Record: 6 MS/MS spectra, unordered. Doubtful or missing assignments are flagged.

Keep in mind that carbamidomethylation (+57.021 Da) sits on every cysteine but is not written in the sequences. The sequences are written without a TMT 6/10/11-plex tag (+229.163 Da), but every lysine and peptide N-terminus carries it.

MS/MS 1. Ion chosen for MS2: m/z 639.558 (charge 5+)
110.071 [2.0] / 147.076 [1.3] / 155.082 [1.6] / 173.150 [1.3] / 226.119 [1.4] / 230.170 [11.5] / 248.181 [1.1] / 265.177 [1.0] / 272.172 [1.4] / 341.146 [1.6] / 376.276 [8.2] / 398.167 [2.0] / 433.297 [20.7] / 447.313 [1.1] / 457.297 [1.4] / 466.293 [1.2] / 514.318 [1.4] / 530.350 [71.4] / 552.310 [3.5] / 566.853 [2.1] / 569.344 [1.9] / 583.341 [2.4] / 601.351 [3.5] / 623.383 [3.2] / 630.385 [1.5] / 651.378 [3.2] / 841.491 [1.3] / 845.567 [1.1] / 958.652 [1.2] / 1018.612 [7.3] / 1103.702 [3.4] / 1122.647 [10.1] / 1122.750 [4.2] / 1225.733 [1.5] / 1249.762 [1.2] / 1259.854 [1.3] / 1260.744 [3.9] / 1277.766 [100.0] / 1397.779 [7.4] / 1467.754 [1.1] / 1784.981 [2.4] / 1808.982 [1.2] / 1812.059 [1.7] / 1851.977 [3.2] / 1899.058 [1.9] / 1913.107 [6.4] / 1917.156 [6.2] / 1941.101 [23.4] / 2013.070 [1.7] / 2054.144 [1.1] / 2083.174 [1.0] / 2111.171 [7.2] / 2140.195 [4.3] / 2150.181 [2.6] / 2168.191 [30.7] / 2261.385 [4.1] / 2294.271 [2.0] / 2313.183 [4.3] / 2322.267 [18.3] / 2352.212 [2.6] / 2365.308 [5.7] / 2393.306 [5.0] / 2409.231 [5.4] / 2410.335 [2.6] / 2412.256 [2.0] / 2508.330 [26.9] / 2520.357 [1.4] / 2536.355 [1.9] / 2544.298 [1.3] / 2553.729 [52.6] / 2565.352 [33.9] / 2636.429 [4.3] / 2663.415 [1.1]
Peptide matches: {"GGLGSP[Oxidation]GPKGDKGEP[Oxidation]GGPGADGVPGK": "more likely than not"}
Peak identities: 155.082 -> internal GP | 226.119 -> internal PGA | 230.170 -> intact tag | 341.146 -> internal PGAD | 376.276 -> y1 | 398.167 -> internal PGADG | 433.297 -> y2 | 457.297 -> b3 | 514.318 -> b4 | 530.350 -> y3 | 583.341 -> b5-H2O | 601.351 -> b5 | 1225.733 -> b9 | 1397.779 -> b11 | 1812.059 -> b13 | 1913.107 -> a14 | 1941.101 -> b14 | 2054.144 -> b15 | 2083.174 -> a16 | 2111.171 -> b16 | 2140.195 -> a17 | 2150.181 -> b17-H2O | 2168.191 -> b17 | 2294.271 -> a19 | 2322.267 -> b19 | 2365.308 -> a20 | 2393.306 -> b20 | 2508.330 -> b21 | 2565.352 -> b22 | 2663.415 -> y22-NH3

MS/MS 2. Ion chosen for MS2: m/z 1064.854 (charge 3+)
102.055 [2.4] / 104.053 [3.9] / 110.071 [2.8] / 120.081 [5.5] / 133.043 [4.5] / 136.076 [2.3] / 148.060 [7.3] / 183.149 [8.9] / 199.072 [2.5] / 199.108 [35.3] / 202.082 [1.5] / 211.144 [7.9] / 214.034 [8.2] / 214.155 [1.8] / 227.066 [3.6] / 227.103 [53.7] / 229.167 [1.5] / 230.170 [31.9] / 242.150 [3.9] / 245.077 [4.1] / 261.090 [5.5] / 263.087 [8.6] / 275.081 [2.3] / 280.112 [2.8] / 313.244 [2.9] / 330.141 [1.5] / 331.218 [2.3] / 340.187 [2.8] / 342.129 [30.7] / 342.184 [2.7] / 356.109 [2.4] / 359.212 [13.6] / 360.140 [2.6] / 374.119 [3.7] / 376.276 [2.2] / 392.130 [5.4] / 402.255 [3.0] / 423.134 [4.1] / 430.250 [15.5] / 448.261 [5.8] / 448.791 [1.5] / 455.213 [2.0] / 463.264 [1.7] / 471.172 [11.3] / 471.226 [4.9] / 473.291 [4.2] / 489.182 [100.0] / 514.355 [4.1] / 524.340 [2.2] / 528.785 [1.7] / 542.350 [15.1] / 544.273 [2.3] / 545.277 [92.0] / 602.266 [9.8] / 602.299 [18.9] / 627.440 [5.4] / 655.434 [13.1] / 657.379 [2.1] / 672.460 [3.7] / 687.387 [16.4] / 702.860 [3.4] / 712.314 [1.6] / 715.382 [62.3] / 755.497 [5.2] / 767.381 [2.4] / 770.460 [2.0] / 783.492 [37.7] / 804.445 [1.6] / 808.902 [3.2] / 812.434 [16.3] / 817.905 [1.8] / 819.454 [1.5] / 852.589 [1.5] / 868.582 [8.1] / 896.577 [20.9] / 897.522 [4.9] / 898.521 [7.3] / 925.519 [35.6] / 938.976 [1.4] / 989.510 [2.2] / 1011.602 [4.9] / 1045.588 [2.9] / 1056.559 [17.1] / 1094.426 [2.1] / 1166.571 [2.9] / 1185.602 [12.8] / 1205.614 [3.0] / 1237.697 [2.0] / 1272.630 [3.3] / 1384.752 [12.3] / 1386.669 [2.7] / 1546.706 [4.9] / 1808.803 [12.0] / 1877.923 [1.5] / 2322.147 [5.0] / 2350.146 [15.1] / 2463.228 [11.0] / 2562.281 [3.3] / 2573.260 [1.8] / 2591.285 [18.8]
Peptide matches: {"EAN[Deamidated]GLPIMESNCFDPSKIQLPEDE": "almost certain"}
PTMs: deamidation on N3
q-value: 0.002
Peak identities: 102.055 -> imm E | 104.053 -> imm M | 120.081 -> imm F | 133.043 -> imm C(cam) | 148.060 -> y1 | 183.149 -> internal LP-CO | 199.108 -> internal PE-CO | 202.082 -> internal SN | 211.144 -> internal LP | 214.155 -> internal IQ-CO | 227.103 -> internal PE | 230.170 -> intact tag | 242.150 -> internal IQ | 245.077 -> y2-H2O | 261.090 -> internal ME | 263.087 -> y2 | 275.081 -> internal NC | 331.218 -> a1 | 340.187 -> internal LPE | 342.129 -> internal PED | 342.184 -> internal PIM | 359.212 -> b1 | 374.119 -> y3-H2O | 392.130 -> y3 | 402.255 -> a2 | 423.134 -> internal CFD | 430.250 -> b2 | 455.213 -> internal LPED | 471.172 -> y4-H2O | 471.226 -> internal PIME | 489.182 -> y4 | 524.340 -> internal PSK-H2O | 542.350 -> internal PSK | 545.277 -> b3 | 602.266 -> y5 | 602.299 -> b4 | 655.434 -> internal PSKI | 657.379 -> internal DPSK | 687.387 -> a5 | 712.314 -> y6-H2O | 715.382 -> b5 | 783.492 -> internal PSKIQ | 812.434 -> b6 | 896.577 -> internal PSKIQL | 897.522 -> a7 | 925.519 -> b7 | 1056.559 -> b8 | 1166.571 -> b17-H2O++ | 1185.602 -> b9 | 1272.630 -> b10 | 1384.752 -> y10 | 1386.669 -> b11 | 1546.706 -> b12 | 1808.803 -> b14 | 2322.147 -> a17 | 2350.146 -> b17 | 2463.228 -> b18 | 2573.260 -> b19-H2O | 2591.285 -> b19

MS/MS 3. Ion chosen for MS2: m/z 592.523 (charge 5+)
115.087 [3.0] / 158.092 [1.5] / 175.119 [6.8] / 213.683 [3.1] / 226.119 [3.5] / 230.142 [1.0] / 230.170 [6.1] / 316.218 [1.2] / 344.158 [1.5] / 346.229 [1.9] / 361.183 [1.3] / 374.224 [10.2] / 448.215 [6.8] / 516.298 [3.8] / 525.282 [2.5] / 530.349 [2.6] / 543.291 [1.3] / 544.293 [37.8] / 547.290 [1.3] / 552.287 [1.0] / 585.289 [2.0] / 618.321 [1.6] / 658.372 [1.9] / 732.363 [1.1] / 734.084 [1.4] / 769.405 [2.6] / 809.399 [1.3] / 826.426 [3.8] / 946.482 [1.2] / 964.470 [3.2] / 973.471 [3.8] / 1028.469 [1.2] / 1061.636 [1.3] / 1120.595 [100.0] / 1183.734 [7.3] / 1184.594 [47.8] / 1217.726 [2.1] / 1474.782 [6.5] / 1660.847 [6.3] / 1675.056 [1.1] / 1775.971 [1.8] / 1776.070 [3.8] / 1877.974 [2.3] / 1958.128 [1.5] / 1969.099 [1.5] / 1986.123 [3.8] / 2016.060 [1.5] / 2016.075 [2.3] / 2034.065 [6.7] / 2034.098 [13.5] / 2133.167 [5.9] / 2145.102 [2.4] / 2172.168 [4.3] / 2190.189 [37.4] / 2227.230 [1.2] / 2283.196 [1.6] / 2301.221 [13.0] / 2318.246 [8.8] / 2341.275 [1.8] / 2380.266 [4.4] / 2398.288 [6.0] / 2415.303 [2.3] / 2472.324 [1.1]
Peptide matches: {"GSP[Oxidation]GP[Oxidation]QGVKGESGKP[Oxidation]GANGLSGER": "more likely than not"}
Peak identities: 158.092 -> y1-NH3 | 175.119 -> y1 | 230.170 -> intact tag | 344.158 -> y3-NH3 | 346.229 -> a2 | 361.183 -> y3 | 374.224 -> b2 | 448.215 -> y4 | 516.298 -> a4 | 543.291 -> y5-H2O | 544.293 -> b4 | 618.321 -> y6 | 732.363 -> y7 | 973.471 -> y10 | 1474.782 -> y13 | 1660.847 -> y15 | 1958.128 -> a14 | 1969.099 -> b14-NH3 | 1986.123 -> b14 | 2227.230 -> b17 | 2341.275 -> b18 | 2380.266 -> b19-H2O | 2398.288 -> b19 | 2415.303 -> y20 | 2472.324 -> y21

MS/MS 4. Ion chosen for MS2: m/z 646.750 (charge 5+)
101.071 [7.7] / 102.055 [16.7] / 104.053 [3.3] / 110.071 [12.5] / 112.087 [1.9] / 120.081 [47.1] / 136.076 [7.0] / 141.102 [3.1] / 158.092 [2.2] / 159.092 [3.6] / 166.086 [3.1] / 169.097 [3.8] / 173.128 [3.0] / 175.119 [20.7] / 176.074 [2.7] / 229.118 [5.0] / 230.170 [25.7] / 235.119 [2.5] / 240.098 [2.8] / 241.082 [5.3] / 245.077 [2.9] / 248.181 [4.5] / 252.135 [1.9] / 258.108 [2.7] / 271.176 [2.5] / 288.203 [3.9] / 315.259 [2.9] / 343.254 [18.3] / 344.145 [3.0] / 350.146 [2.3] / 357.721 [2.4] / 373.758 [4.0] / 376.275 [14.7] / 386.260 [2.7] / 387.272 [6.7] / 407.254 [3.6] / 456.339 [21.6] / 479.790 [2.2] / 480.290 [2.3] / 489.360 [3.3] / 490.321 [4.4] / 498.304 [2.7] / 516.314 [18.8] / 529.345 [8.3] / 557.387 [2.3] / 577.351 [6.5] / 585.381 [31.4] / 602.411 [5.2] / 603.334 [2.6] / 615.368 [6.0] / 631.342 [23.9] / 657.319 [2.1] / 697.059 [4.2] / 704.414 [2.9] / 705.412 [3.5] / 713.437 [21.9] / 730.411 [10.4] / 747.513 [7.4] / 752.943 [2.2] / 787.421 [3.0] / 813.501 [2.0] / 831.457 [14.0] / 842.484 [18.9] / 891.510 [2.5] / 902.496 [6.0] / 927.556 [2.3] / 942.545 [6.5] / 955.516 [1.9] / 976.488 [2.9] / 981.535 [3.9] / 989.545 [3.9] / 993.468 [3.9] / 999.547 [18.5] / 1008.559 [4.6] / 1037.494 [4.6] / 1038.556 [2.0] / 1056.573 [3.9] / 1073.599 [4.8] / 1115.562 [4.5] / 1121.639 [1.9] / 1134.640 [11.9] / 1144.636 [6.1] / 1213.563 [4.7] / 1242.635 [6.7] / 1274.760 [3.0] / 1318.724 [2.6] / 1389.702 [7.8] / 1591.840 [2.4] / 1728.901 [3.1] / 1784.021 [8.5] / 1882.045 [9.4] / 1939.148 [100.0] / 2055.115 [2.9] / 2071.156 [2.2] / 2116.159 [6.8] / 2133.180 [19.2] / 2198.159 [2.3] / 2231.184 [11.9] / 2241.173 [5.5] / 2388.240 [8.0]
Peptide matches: {"LLEQEFADVIVKPHDPATVDEVLR and a calcium ion in place of two protons (+37.947 Da), position not fixed by the fragments": "highly likely"}
Peak identities: 101.071 -> imm Q | 102.055 -> imm E | 110.071 -> imm H | 112.087 -> imm R-NH3 | 120.081 -> imm F | 141.102 -> internal PA-CO | 158.092 -> y1-NH3 | 169.097 -> internal PA | 175.119 -> y1 | 229.118 -> internal EV | 230.170 -> intact tag | 235.119 -> internal PH | 240.098 -> internal EQ-H2O | 245.077 -> internal DE | 258.108 -> internal EQ | 271.176 -> y2-NH3 | 288.203 -> y2 | 315.259 -> a1 | 343.254 -> b1 | 344.145 -> internal VDE | 350.146 -> internal PHD | 387.272 -> y3 | 456.339 -> b2 | 498.304 -> y4-H2O | 516.314 -> y4 | 557.387 -> a3 | 585.381 -> b3 | 631.342 -> y5 | 713.437 -> b4 | 730.411 -> y6 | 831.457 -> y7 | 842.484 -> b5 | 902.496 -> y8 | 981.535 -> y9-H2O | 989.545 -> b6 | 999.547 -> y9 | 1213.563 -> b8 | 1882.045 -> b12 | 2116.159 -> b14 | 2231.184 -> b15 | 2241.173 -> y18 | 2388.240 -> y19

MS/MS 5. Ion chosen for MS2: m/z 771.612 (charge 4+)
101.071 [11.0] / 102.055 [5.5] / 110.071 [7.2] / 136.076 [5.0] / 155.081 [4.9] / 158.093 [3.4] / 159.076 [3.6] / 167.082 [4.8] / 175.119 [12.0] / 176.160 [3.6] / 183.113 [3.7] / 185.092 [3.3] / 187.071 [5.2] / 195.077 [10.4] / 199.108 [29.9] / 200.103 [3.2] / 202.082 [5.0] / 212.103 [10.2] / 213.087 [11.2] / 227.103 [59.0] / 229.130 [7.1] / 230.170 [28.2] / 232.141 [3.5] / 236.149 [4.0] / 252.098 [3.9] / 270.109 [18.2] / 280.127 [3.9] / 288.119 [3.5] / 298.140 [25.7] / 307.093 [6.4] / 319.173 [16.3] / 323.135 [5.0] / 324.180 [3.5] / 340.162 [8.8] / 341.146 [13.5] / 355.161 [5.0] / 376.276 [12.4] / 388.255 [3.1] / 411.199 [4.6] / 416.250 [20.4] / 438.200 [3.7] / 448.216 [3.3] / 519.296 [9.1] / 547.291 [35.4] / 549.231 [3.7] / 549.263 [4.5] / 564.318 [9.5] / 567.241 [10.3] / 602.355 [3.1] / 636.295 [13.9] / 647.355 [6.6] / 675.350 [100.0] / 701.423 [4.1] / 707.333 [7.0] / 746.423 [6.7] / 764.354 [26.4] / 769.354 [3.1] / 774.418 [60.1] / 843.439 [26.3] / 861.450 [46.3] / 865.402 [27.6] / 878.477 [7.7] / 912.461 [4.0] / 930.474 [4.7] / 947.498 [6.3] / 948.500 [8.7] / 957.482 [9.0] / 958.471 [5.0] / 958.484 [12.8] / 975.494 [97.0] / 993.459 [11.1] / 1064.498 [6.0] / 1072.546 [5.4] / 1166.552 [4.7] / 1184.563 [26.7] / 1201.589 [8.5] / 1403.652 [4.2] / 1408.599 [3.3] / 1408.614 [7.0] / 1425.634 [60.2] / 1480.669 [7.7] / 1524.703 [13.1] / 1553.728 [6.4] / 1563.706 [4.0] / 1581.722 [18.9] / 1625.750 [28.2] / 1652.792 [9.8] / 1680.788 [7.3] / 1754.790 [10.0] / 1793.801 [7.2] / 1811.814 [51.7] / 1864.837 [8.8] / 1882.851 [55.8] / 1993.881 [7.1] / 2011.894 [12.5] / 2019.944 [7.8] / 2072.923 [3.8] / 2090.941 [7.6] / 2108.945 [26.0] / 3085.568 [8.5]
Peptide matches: {"WMQVSNPEAGETVPGGQAQTGASTESGR with a sodium ion in place of a proton (+21.982 Da) (unlocalised)": "highly likely"}
Peak identities: 101.071 -> imm Q | 102.055 -> imm E | 155.081 -> internal PG | 158.093 -> y1-NH3 | 159.076 -> internal TG | 175.119 -> y1 | 199.108 -> internal PE-CO | 200.103 -> internal QA | 202.082 -> internal SN | 212.103 -> internal NP | 227.103 -> internal PE | 230.170 -> intact tag | 232.141 -> y2 | 280.127 -> internal PEA-H2O | 298.140 -> internal PEA | 319.173 -> y3 | 323.135 -> internal NPE-H2O | 340.162 -> internal PGGQ | 341.146 -> internal NPE | 355.161 -> internal PEAG | 388.255 -> a1 | 411.199 -> internal PGGQA | 416.250 -> b1 | 448.216 -> y4 | 519.296 -> a2 | 547.291 -> b2 | 549.263 -> y5 | 636.295 -> y6 | 647.355 -> a3 | 675.350 -> b3 | 707.333 -> y7 | 746.423 -> a4 | 764.354 -> y8 | 774.418 -> b4 | 843.439 -> b5-H2O | 861.450 -> b5 | 865.402 -> y9 | 947.498 -> a6 | 957.482 -> b6-H2O | 958.471 -> b6-NH3 | 975.494 -> b6 | 993.459 -> y10 | 1064.498 -> y11 | 1072.546 -> b7 | 1184.563 -> b8-NH3 | 1201.589 -> b8 | 1403.652 -> y15 | 1480.669 -> b11 | 1553.728 -> a12 | 1563.706 -> b12-H2O | 1581.722 -> b12 | 1652.792 -> a13 | 1680.788 -> b13 | 1754.790 -> y18 | 1793.801 -> y19-H2O | 1811.814 -> y19 | 1864.837 -> y20-H2O | 1882.851 -> y20 | 1993.881 -> y21-H2O | 2011.894 -> y21 | 2019.944 -> b17 | 2108.945 -> y22

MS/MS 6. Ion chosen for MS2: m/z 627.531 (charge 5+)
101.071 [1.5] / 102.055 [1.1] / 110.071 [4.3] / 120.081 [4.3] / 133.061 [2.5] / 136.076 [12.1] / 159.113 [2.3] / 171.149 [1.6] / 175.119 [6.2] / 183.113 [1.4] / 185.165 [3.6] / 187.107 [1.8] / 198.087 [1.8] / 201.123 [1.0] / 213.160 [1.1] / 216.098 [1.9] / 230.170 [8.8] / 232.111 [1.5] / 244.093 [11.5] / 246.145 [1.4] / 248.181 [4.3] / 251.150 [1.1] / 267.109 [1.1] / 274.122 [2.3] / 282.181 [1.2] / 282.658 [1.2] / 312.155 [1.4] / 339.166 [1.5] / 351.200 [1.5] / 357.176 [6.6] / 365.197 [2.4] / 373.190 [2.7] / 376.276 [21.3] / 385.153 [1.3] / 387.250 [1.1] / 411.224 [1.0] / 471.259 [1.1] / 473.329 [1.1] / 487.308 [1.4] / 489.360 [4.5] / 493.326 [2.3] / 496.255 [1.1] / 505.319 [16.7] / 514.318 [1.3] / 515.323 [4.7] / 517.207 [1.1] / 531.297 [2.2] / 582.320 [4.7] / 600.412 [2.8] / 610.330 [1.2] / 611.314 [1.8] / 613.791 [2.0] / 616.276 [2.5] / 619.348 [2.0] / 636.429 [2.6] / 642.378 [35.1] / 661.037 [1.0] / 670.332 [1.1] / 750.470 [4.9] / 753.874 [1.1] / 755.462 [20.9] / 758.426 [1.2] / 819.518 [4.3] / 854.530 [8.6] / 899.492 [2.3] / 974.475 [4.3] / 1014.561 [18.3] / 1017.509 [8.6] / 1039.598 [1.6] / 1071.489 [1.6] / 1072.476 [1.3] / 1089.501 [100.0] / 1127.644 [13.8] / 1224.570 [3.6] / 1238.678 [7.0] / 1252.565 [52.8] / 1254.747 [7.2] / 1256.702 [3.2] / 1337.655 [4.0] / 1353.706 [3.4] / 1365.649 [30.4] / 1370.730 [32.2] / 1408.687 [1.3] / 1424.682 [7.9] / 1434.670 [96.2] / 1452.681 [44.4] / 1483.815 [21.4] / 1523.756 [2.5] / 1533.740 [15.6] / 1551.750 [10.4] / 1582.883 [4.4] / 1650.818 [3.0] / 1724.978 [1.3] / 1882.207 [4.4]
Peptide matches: {"RMPCAEDYLSVVLN[Deamidated]QLCVLHEK": "more likely than not", "RMPCAEDYLSVVLNQ[Deamidated]LCVLHEK": "less likely"}
Positional isomers that this scan does not fully resolve.
Peak identities for the leading candidate: 101.071 -> imm Q | 102.055 -> imm E | 110.071 -> imm H | 136.076 -> imm Y | 159.113 -> internal SV-CO | 183.113 -> internal LS-H2O | 185.165 -> internal VL-CO | 187.107 -> internal SV | 201.123 -> internal LS | 213.160 -> internal VL | 216.098 -> internal N[Deamidated]Q-CO | 230.170 -> intact tag | 244.093 -> internal N[Deamidated]Q | 251.150 -> internal LH | 267.109 -> internal HE | 274.122 -> internal LC | 357.176 -> internal LN[Deamidated]Q | 373.190 -> internal LCV | 376.276 -> y1 | 487.308 -> y2-H2O | 505.319 -> y2 | 517.207 -> internal N[Deamidated]QLC | 619.348 -> y8-H2O++ | 642.378 -> y3 | 755.462 -> y4 | 854.530 -> y5 | 974.475 -> b6 | 1014.561 -> y6 | 1071.489 -> b7-H2O | 1072.476 -> b7-NH3 | 1089.501 -> b7 | 1127.644 -> y7 | 1224.570 -> a8 | 1238.678 -> y8-NH3 | 1252.565 -> b8 | 1337.655 -> a9 | 1353.706 -> y9-NH3 | 1365.649 -> b9 | 1370.730 -> y9 | 1424.682 -> a10 | 1434.670 -> b10-H2O | 1452.681 -> b10 | 1483.815 -> y10 | 1523.756 -> a11 | 1533.740 -> b11-H2O | 1551.750 -> b11 | 1582.883 -> y11 | 1650.818 -> b12

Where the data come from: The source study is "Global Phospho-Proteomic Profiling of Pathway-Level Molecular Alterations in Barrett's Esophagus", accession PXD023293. Sampled organism(s): Homo sapiens. Digestion protease: trypsin. The measurements were made on Q Exactive HF-X. Charge deconvolution was applied to those fragments whose charge was readable.